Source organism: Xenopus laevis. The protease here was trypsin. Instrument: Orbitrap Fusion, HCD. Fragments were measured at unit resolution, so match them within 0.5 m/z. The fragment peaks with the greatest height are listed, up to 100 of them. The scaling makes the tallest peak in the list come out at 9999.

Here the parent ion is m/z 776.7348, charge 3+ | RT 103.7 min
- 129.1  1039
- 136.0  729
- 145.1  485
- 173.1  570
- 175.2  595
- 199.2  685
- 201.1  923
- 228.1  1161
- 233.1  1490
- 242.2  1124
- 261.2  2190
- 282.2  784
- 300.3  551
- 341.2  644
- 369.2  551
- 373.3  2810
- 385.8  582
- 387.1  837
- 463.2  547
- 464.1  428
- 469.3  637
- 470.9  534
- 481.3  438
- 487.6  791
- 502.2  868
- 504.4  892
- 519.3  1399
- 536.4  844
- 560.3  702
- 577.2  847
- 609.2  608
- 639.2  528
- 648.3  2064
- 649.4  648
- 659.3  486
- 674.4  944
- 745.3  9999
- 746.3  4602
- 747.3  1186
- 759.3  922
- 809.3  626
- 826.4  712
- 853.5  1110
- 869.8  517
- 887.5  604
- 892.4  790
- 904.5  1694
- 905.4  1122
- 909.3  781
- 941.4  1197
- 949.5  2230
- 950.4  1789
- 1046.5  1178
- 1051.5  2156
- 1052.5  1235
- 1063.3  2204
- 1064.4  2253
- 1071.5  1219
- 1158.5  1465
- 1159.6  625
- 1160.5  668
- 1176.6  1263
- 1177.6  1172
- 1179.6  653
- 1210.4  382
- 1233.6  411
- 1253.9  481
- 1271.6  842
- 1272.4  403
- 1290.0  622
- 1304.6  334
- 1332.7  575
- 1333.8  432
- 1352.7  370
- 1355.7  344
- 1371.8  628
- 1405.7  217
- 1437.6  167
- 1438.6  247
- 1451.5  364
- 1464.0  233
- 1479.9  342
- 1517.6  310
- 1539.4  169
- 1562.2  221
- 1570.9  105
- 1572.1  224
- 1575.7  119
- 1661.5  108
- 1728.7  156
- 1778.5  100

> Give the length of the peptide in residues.
It has 21 residues.

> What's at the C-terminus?
R (arginine).

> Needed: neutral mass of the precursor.
Mass (neutral) 2327.183 Da, computed as (m/z − 1.00728) × 3.

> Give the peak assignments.
175.2,y1
519.3,y5
648.3,y6
745.3,y7
373.3,y7^2+
892.4,y8
949.5,y9
1063.3,y10
1176.6,y11
1064.4,y19^2+
201.1,b2
463.2,b4
577.2,b5
502.2,y5-NH3
1158.5,y11-H2O
560.3,b5-NH3
173.1,a2
136.0,imm. Y
649.4,y6 M+1
746.3,y7 M+1
1159.6,y11-H2O M+1
1177.6,y11 M+1

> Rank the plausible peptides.
ISVYNYEAVILNGFPESGLSR
Probability: 99%

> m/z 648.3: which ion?
m/z: 648.3 | Ion: y6 | Description: the last 6 residues (ESGLSR), charge 1+